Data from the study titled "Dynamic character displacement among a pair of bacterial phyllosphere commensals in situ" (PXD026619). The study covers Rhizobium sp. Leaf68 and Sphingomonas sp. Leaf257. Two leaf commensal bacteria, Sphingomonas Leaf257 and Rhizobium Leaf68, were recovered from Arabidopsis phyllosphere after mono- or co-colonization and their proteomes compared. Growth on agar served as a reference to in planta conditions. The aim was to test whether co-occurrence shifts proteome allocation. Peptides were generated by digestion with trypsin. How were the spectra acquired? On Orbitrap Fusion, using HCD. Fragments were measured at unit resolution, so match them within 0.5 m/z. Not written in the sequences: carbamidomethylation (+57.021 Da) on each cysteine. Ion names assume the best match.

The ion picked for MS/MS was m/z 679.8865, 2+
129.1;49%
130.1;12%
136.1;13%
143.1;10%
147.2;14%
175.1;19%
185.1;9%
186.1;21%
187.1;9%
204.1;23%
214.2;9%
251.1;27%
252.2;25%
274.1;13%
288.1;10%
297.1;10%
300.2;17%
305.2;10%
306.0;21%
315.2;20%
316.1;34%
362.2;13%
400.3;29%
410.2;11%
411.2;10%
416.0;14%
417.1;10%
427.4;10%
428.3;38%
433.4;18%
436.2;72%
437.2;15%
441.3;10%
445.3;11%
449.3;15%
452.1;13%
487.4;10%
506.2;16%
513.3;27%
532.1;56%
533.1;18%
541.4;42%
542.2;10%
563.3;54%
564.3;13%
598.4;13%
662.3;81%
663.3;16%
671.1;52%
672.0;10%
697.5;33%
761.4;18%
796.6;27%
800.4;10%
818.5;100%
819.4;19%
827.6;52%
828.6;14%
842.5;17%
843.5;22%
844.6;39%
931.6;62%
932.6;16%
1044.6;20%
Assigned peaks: y1 147.2 | y2 204.1 | y3 305.2 | y4 362.2 | y5 449.3 | y6 506.2 | y7 563.3 | y8 662.3 | y9 761.4 | y10 818.5 | y11 931.6 | y12 1044.6 | b2 186.1 | b3 315.2 | b4 428.3 | b5 541.4 | b6 598.4 | b7 697.5 | b8 796.6 | y1-H2O 129.1 | b3-H2O 297.1 | b4-H2O 410.2 | a4 400.3 | a5 513.3 | p-H2O++ 671.1 | b5 isotope 542.2 | y7 isotope 564.3 | y8 isotope 663.3 | y10 isotope 819.4 | y11 isotope 932.6
Top hit: KGEILGVVGGSGTGK
How sure: 0.99
Also possible: n/a
Modified residues: none | Molecular formula: C58H103N17O20 | Matched intensity: 57% | Protein match: ABC transporter ATP-binding protein (N4G62_02725, A0ABU5LMH8)